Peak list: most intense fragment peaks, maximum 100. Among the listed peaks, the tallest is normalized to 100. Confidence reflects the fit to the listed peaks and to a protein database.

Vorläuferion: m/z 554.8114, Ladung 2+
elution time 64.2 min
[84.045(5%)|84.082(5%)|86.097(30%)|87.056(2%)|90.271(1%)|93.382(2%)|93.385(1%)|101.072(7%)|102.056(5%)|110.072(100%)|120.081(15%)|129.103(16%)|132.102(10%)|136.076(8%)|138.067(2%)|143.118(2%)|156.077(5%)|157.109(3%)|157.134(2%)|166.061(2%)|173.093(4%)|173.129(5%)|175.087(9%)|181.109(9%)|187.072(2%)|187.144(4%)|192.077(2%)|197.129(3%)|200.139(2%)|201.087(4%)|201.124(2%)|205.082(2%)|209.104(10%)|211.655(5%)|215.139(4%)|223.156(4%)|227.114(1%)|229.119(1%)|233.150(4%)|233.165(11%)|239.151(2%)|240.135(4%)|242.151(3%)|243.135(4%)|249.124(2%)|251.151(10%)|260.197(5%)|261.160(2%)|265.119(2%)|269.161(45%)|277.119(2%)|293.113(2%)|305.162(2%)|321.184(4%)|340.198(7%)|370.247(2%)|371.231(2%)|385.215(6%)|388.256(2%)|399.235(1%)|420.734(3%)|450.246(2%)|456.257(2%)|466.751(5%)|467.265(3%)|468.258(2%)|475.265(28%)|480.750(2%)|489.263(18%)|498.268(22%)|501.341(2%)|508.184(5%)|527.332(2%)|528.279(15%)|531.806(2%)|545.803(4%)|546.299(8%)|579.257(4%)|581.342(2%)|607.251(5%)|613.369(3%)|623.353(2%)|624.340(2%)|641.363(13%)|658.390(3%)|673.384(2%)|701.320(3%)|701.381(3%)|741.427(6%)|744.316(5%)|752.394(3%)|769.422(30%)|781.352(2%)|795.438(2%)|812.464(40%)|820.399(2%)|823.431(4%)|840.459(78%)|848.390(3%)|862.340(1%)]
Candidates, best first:
- REIEIQAHL	very high
PTMs: none | Formula: C48H81N15O15 | Precursor error: +4.1 ppm | Backbone bonds with an ion: 6 of 8 | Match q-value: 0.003 | Order not fixed by the main ion series: R1-I3
Matched peaks: y1 at 132.10; y2 at 269.16; y3 at 340.20; y4 at 468.26; y5 at 581.34; b3 at 399.24; b4 at 528.28; b5 at 641.36; b5^2 at 321.18; b6 at 769.42; b6^2 at 385.22; b7 at 840.46; b7^2 at 420.73; b8^2 at 489.26; y2-H2O at 251.15; y4-H2O at 450.25; b5-H2O at 623.35; b5-NH3 at 624.34; b6-NH3 at 752.39; b7-NH3 at 823.43; b8-NH3^2 at 480.75; a5 at 613.37; a6 at 741.43; a7 at 812.46; p-H2O^2 at 545.80; p-NH3^2 at 546.30; internal-AH-CO at 181.11; internal-AH at 209.10; internal-EI-CO at 215.14; internal-IQ at 242.15; internal-EI at 243.14; imm E-H2O at 84.05; imm L/I at 86.10; imm Q at 101.07; imm E at 102.06; imm H at 110.07

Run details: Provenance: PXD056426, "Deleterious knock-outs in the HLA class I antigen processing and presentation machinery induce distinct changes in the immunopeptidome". Species sampled: Homo sapiens. The sample: strain: HAP1; material: cultured cells; extract: HLA class I immunopeptides (W6/32 immunoprecipitation). These peptides were analyzed without prior protease digestion. MS instrument: Q Exactive HF | fragmentation: HCD.